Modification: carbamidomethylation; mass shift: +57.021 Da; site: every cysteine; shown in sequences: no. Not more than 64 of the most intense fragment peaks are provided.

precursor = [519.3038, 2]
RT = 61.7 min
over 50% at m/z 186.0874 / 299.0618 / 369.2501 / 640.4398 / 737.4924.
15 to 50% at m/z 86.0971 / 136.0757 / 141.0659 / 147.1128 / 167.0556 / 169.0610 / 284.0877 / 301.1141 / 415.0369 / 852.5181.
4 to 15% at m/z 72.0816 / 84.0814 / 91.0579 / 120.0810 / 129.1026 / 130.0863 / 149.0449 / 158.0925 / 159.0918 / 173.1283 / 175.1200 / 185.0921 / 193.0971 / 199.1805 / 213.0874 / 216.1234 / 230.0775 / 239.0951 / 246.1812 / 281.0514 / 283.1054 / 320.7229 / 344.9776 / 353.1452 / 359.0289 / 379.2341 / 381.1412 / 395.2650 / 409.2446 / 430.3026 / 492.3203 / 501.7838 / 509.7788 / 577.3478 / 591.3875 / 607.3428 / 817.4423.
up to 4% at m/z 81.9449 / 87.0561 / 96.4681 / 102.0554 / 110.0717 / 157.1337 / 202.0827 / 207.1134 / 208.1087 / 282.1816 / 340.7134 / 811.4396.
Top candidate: ANDPPIALVK [99%]
Mass error: +1.3 ppm
Explained intensity: 65%
Backbone bonds with an ion: 6 of 9
Neutral mass: 1036.593 Da
Peak annotations: 147.1128 -> y(1), 246.1812 -> y(2), 430.3026 -> y(4), 640.4398 -> y(6), 320.7229 -> y(6)^2, 737.4924 -> y(7), 369.2501 -> y(7)^2, 852.5181 -> y(8), 186.0874 -> b(2), 301.1141 -> b(3), 129.1026 -> y(1)-H2O, 130.0863 -> y(1)-NH3, 169.0610 -> b(2)-NH3, 283.1054 -> b(3)-H2O, 284.0877 -> b(3)-NH3, 381.1412 -> b(4)-NH3, 158.0925 -> a(2), 185.0921 -> int. DP-CO, 202.0827 -> int. ND-CO, 213.0874 -> int. DP, 230.0775 -> int. ND, 282.1816 -> int. PIA, 379.2341 -> int. PPIA, 395.2650 -> int. PIAL, 492.3203 -> int. PPIAL, 591.3875 -> int. PPIALV, 72.0816 -> immonium V, 84.0814 -> immonium K-NH3, 86.0971 -> immonium L/I, 87.0561 -> immonium N

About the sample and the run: Species in the dataset: Caenorhabditis briggsae and Pristionchus pacificus. Recorded for this sample: material: whole animals (gravid adults); genotype: wild type; treatment: IgG control (rabbit IgG); time: adult; extract: immunoprecipitation. Proteins were cut into peptides with trypsin. Acquisition details: instrument Q Exactive Plus, fragmentation HCD.